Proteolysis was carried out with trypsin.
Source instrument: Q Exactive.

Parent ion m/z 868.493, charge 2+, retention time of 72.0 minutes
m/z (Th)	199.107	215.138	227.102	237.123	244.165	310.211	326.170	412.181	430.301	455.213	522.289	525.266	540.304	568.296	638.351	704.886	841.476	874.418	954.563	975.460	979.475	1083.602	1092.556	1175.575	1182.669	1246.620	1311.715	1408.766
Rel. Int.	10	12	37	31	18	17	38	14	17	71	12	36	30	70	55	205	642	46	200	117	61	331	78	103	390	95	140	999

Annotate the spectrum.
430.301 y4
841.476 y8
954.563 y9 +L
1083.602 y10 +E
1182.669 y11 +V
1311.715 y12 +E
1408.766 y13 +P
704.886 y13(2+)
215.138 b2 +LT
310.211 b3-H2O
199.107 int. PE-CO
227.102 int. PE
326.170 int. PEV
412.181 int. PNAE
455.213 int. PEVE
525.266 int. PNAEL
568.296 int. PEVEL
638.351 int. PNAELL

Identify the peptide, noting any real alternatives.
LTIPEVELPNAELLGK, probability 99%